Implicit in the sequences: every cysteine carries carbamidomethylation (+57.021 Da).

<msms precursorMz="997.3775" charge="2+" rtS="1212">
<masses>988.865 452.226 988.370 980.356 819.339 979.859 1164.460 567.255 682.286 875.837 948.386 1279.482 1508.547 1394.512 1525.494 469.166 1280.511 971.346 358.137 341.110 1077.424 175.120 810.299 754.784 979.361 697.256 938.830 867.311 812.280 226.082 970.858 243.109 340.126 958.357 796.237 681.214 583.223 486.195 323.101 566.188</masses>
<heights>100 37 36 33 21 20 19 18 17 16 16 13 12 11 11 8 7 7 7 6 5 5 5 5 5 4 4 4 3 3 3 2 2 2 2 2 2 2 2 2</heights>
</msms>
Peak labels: 175.12 (y1), 452.23 (y4), 567.26 (y5), 682.29 (y6), 819.34 (y7), 948.39 (y8), 1077.42 (y9), 1164.46 (y10), 1279.48 (y11), 1394.51 (y12), 1508.55 (y13), 754.78 (y13(2+)), 875.84 (y15(2+)), 358.14 (b3), 486.20 (b4), 810.30 (y14-NH3(2+)), 867.31 (y15-NH3(2+)), 226.08 (b2-H2O), 340.13 (b3-H2O), 341.11 (b3-NH3), 469.17 (b4-NH3), 697.26 (b6-H2O), 812.28 (b7-H2O), 1525.49 (b13-NH3), 988.37 (prec-H2O(2+)), 988.87 (prec-NH3(2+)), 243.11 (NQ internal)
Possible sequences:
#1 QDNQNDDSEEHDDGGYR, 99%
PTMs: none | Calculated mass: 1992.7318 Da | Mass error: +4.3 ppm | Order not fixed by the main ion series: Q1-D2, G14-Y16

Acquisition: Sampled organism(s): Homo sapiens. Digestion protease: trypsin. The data were collected using HCD fragmentation.